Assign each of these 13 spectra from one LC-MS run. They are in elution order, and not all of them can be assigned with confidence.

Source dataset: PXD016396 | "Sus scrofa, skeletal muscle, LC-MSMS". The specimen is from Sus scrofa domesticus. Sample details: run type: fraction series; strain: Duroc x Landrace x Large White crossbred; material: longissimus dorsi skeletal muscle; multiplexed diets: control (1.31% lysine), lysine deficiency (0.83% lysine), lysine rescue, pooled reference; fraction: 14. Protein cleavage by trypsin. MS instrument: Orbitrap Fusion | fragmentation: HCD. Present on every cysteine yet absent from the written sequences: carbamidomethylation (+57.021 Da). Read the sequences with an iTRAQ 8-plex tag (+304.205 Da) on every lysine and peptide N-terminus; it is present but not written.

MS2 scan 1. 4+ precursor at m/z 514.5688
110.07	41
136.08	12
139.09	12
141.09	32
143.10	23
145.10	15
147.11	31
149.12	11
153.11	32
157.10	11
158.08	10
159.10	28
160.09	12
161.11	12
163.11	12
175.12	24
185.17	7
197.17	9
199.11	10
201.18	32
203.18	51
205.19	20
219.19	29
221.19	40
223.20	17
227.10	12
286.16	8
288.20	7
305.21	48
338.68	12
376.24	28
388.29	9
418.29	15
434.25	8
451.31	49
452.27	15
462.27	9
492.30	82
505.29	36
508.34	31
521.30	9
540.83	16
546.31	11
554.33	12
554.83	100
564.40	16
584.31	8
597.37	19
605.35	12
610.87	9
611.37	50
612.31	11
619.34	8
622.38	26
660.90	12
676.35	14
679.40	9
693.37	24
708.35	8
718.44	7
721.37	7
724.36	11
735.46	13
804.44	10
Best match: AENGKLVINGK
Estimated confidence: firm
Close rivals: n/a
Mods: only the fixed ones
Precursor mass error: -7.5 ppm
Intensity explained: 30%
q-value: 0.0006
Order not fixed by the main ion series: none
What each peak is:
ion	m/z
y1	451.31
y2	508.34
y3	622.38
y4	735.46
b1	376.24
b2	505.29
b3	619.34
b4	676.35
b5^2	554.83
b6^2	611.37
b7^2	660.90
y3-NH3	605.35
y4-NH3	718.44
b5-NH3^2	546.31

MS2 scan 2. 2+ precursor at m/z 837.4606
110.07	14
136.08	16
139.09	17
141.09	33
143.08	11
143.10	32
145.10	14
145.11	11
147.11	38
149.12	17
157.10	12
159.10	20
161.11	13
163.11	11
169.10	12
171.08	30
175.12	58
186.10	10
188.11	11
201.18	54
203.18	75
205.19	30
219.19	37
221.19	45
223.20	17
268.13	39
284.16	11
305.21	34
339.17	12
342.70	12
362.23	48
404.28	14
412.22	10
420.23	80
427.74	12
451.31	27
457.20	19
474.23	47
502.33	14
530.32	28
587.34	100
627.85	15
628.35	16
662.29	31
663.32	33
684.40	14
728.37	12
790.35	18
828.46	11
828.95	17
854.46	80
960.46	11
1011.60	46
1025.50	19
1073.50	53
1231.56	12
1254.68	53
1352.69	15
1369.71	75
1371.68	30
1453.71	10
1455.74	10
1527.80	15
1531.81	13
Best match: DGADFAKWR
Estimated confidence: good
Close rivals: n/a
Mods: only the fixed ones
Precursor mass error: -4.8 ppm
Intensity explained: 19%
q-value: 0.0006
Order not fixed by the main ion series: G2-D4, F5-W8
What each peak is:
ion	m/z
y1	175.12
y5	1011.60
y8	1254.68
y8^2	627.85
b1	420.23
b4	663.32
precursor-H2O^2	828.46
precursor-NH3^2	828.95
y8^2 iso1	628.35

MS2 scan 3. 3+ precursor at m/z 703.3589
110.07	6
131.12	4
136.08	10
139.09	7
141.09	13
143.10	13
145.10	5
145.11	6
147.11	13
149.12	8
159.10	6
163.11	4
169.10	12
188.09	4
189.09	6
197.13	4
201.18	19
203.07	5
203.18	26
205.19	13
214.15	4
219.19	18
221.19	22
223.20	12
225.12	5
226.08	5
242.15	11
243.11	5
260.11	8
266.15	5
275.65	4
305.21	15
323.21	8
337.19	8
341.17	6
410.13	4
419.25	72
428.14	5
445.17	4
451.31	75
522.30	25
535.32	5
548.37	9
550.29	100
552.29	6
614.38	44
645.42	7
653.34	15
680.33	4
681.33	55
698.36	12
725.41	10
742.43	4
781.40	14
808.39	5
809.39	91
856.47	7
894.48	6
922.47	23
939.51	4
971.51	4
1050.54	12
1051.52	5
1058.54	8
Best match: NMMQLQSDNQYK
Estimated confidence: firm
Close rivals: n/a
Mods: only the fixed ones
Precursor mass error: -4.9 ppm
Intensity explained: 64%
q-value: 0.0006
Order not fixed by the main ion series: none
What each peak is:
ion	m/z
y1	451.31
y2	614.38
y3	742.43
y4	856.47
y5	971.51
y6	1058.54
b1	419.25
b2	550.29
b3	681.33
b4	809.39
b5	922.47
b6	1050.54
y3-NH3	725.41
a2	522.30
a3	653.34
a4	781.40
a5	894.48
int(SD)	203.07
int(QL-CO)	214.15
int(QL)	242.15
int(NQ)	243.11
int(MQ)	260.11
int(QSDN)	445.17
imm. Y	136.08

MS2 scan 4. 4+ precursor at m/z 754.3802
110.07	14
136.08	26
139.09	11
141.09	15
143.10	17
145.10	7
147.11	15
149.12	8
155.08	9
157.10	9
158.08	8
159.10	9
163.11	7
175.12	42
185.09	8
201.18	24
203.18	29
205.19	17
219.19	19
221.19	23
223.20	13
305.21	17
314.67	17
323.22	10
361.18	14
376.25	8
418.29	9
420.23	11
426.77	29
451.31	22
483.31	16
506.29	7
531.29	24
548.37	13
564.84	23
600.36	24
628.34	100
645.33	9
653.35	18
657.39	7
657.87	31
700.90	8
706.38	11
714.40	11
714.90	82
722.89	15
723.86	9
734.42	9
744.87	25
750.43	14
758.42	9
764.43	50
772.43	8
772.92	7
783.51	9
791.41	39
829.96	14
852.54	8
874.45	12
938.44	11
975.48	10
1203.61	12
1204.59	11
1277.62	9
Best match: KDLYANNVM(ox)SGGTTM(ox)YPGIADR
Estimated confidence: firm
Close rivals: n/a
Mods: oxidation on M9 and oxidation on M15
Precursor mass error: -6.0 ppm
Intensity explained: 36%
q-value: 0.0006
Order not fixed by the main ion series: K1-D2, V8-T14, G18-I19, A20-D21
What each peak is:
ion	m/z
y1	175.12
y3	361.18
y5	531.29
y6	628.34
y6^2	314.67
y7	791.41
y8	938.44
b2	852.54
b2^2	426.77
b3^2	483.31
b4^2	564.84
b5^2	600.36
b6^2	657.39
b7^2	714.40
y8-CH4SO	874.45
imm. Y	136.08

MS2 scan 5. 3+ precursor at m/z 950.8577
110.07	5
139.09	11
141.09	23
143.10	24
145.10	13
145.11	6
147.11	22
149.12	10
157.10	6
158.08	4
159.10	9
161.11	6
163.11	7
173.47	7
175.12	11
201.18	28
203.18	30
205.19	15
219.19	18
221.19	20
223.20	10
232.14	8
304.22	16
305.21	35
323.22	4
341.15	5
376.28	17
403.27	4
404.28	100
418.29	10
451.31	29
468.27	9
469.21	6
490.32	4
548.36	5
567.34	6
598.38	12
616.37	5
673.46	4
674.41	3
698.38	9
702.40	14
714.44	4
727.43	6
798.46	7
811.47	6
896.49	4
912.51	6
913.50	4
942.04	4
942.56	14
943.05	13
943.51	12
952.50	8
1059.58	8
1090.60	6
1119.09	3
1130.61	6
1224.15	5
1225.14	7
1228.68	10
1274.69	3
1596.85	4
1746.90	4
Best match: VPDGKPENQFAFNAEFK
Estimated confidence: firm
Close rivals: n/a
Mods: only the fixed ones
Precursor mass error: +1.1 ppm
Intensity explained: 30%
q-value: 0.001
Order not fixed by the main ion series: P2-D3, G4-F10
What each peak is:
ion	m/z
y1	451.31
y2	598.38
y3	727.43
y4	798.46
y5	912.51
y6	1059.58
y7	1130.61
y16^2	1224.15
b1	404.28
b3	616.37
b11^2	896.49
a1	376.28
int(PEN)	341.15
int(PDGK)	702.40

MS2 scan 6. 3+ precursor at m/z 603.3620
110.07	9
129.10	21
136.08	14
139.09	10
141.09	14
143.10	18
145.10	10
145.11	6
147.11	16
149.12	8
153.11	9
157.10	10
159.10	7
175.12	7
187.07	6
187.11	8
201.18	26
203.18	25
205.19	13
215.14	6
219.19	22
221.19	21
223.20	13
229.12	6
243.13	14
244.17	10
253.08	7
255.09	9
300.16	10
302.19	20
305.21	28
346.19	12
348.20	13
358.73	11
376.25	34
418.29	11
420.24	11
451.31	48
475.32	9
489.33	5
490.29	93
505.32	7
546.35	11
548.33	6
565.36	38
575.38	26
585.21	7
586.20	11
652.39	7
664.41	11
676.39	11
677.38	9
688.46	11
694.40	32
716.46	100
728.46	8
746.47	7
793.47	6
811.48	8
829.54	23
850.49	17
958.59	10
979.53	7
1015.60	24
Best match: ANLLLEGVENK
Estimated confidence: firm
Close rivals: n/a
Mods: only the fixed ones
Precursor mass error: -1.3 ppm
Intensity explained: 54%
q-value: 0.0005
Species: Sus scrofa
Order not fixed by the main ion series: none
What each peak is:
ion	m/z
y1	451.31
y2	565.36
y3	694.40
y4	793.47
y5	850.49
y6	979.53
b1	376.25
b2	490.29
b4	716.46
b5	829.54
b6	958.59
b7	1015.60
y2-NH3	548.33
y3-H2O	676.39
y3-NH3	677.38
a3	575.38
a4	688.46
int(GV-CO)	129.10
int(GV)	157.10
int(EG)	187.07
int(LE-CO)	215.14
int(VE)	229.12
int(LE)	243.13
int(LEG)	300.16

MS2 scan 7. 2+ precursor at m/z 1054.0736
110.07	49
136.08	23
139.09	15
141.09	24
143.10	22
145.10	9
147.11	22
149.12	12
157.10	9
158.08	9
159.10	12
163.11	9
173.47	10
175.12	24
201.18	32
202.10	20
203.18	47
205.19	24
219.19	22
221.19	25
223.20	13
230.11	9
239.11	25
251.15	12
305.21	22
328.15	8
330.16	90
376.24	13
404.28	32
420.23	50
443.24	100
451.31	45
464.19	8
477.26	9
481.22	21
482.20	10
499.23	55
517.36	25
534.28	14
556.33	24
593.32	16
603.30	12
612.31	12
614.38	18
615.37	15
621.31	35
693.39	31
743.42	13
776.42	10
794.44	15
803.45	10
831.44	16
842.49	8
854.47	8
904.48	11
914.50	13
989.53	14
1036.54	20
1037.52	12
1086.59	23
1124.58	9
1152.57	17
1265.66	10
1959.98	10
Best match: DGGSPITGYLVEYK
Estimated confidence: firm
Close rivals: n/a
Mods: only the fixed ones
Precursor mass error: -6.3 ppm
Intensity explained: 26%
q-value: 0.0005
Order not fixed by the main ion series: P5-I6, T7-G8
What each peak is:
ion	m/z
y1	451.31
y2	614.38
y3	743.42
y4	842.49
b1	420.23
b2	477.26
b3	534.28
b4	621.31
b6	831.44
b8	989.53
b9	1152.57
b10	1265.66
b4-H2O	603.30
b7-H2O	914.50
a4	593.32
a6	803.45
a9	1124.58
imm. Y	136.08
whole tag	305.21

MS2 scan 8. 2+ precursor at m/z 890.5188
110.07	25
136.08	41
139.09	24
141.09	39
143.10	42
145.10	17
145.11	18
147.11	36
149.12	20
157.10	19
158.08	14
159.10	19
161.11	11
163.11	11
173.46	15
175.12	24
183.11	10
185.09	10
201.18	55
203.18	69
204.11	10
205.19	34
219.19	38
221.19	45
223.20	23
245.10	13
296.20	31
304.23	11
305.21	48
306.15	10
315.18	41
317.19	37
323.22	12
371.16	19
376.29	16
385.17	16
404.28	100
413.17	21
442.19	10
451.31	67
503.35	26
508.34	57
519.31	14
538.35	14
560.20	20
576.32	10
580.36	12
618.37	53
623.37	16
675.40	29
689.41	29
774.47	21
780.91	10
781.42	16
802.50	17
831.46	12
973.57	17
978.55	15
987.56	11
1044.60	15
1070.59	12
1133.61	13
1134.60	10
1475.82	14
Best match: VVDALGNAIDGK
Estimated confidence: firm
Close rivals: n/a
Mods: only the fixed ones
Precursor mass error: -6.8 ppm
Intensity explained: 27%
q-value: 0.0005
Order not fixed by the main ion series: G6-N7
What each peak is:
ion	m/z
y1	451.31
y2	508.34
y3	623.37
y7	978.55
b1	404.28
b2	503.35
b3	618.37
b4	689.41
b5	802.50
b7	973.57
b8	1044.60
a1	376.29

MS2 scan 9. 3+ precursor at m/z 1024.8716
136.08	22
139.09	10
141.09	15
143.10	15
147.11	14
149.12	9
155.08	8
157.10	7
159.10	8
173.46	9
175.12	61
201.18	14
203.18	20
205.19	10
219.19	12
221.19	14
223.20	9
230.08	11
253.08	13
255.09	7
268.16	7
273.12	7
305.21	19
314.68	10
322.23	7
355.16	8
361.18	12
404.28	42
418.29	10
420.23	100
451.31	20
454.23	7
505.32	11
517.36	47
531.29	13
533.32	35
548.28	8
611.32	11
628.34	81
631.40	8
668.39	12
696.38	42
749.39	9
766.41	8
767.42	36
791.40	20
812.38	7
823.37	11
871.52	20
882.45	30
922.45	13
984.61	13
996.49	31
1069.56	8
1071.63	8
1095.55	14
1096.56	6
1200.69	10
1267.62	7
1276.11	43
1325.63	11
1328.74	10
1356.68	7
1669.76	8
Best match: VIPAADLSEQISTAGTEASGTGNM(ox)K
Estimated confidence: good
Close rivals: n/a
Mods: oxidation on M24
Precursor mass error: +0.8 ppm
Intensity explained: 15%
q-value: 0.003
Order not fixed by the main ion series: P3-D6, I11-M24
What each peak is:
ion	m/z
y1	451.31
b1	404.28
b2	517.36
b6	871.52
b7	984.61
b8	1071.63
b9	1200.69
b10	1328.74

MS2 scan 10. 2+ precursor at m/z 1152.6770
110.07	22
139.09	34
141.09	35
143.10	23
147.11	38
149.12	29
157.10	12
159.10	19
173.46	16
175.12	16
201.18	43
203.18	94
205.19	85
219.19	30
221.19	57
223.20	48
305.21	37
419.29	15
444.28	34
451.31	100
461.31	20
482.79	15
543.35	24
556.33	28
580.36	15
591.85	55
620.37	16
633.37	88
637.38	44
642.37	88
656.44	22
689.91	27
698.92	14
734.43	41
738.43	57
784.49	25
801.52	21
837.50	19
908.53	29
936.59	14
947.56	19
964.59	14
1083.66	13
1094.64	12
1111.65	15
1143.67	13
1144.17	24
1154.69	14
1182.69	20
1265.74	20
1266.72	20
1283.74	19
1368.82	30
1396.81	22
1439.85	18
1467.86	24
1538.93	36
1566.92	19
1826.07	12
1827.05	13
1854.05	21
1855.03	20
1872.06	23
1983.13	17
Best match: RVIQYFATIAVTGEK
Estimated confidence: firm
Close rivals: n/a
Mods: only the fixed ones
Precursor mass error: -3.0 ppm
Intensity explained: 56%
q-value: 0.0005
Order not fixed by the main ion series: V2-Q4
What each peak is:
ion	m/z
y1	451.31
y2	580.36
y3	637.38
y4	738.43
y5	837.50
y6	908.53
b1	461.31
b4	801.52
b5	964.59
b6	1111.65
b7	1182.69
b7^2	591.85
b8	1283.74
b8^2	642.37
b9	1396.81
b9^2	698.92
b10	1467.86
b10^2	734.43
b11	1566.92
b14	1854.05
b2-NH3	543.35
b3-NH3	656.44
b4-NH3	784.49
b5-NH3	947.56
b8-H2O	1265.74
b8-NH3	1266.72
b8-H2O^2	633.37
b9-H2O^2	689.91
a5	936.59
a6	1083.66
a7	1154.69
a9	1368.82
a10	1439.85
a11	1538.93
precursor-H2O^2	1143.67
precursor-NH3^2	1144.17

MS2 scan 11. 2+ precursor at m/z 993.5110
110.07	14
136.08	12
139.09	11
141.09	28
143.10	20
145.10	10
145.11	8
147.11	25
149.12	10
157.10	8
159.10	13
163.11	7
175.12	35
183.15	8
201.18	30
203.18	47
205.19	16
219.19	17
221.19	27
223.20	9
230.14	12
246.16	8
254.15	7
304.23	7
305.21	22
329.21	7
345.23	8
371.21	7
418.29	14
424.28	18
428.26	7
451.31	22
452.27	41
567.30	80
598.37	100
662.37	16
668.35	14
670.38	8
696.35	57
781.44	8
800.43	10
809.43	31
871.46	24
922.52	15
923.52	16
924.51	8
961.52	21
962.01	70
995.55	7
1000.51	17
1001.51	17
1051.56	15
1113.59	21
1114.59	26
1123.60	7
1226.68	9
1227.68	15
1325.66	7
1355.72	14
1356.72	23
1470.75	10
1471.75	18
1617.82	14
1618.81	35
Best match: FDEILEASDGIM(ox)VAR
Estimated confidence: firm
Close rivals: n/a
Mods: oxidation on M12
Precursor mass error: -0.4 ppm
Intensity explained: 48%
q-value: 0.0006
Species: Sus scrofa
Order not fixed by the main ion series: A7-D9, G10-M12
What each peak is:
ion	m/z
y1	175.12
y2	246.16
y3	345.23
y6	662.37
b1	452.27
b2	567.30
b3	696.35
b4	809.43
b5	922.52
b6	1051.56
y4-CH4SO	428.26
y6-CH4SO	598.37
y8-CH4SO	800.43
y9-CH4SO	871.46
y10-CH4SO	1000.51
y11-CH4SO	1113.59
y12-CH4SO	1226.68
y13-CH4SO	1355.72
a1	424.28
a3	668.35
a4	781.44
b5 iso1	923.52
y10-CH4SO iso1	1001.51
y11-CH4SO iso1	1114.59

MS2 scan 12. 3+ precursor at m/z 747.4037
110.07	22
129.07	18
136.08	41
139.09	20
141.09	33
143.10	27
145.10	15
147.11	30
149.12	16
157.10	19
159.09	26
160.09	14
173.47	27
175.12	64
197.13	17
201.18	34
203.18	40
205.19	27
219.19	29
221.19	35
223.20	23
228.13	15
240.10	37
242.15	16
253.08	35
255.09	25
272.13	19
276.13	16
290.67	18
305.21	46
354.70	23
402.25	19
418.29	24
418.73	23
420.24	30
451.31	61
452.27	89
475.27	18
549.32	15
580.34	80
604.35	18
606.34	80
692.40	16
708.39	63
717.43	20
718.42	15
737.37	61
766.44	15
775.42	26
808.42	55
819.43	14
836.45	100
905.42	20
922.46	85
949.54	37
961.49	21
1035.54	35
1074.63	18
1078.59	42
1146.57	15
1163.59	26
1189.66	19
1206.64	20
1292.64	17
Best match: DQLGGWFQSSLLTSVAAR
Estimated confidence: fair
Close rivals: n/a
What each peak is:
ion	m/z
y1	175.12
y6	604.35
y7	717.43
b1	420.24
b4	718.42
b5	775.42
b6	961.49
imm. W	159.09

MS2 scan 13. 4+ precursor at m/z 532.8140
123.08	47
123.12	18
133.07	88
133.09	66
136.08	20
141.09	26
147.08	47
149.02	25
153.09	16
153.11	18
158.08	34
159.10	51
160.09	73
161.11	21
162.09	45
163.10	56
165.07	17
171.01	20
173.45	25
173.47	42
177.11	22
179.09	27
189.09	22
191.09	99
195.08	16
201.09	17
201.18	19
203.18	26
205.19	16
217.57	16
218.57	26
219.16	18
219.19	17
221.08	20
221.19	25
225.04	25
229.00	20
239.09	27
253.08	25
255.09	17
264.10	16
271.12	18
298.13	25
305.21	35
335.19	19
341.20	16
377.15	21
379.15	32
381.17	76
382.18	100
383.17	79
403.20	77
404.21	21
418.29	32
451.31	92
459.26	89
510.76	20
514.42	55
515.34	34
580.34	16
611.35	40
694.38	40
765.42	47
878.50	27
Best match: FGANAILGVSLAVCK
Estimated confidence: good
Close rivals: n/a
Mods: only the fixed ones
Precursor mass error: -3.1 ppm
Intensity explained: 11%
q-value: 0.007
Order not fixed by the main ion series: F1-A3, L7-V13
What each peak is:
ion	m/z
y1	451.31
y2	611.35
b3	580.34
b4	694.38
b5	765.42
b6	878.50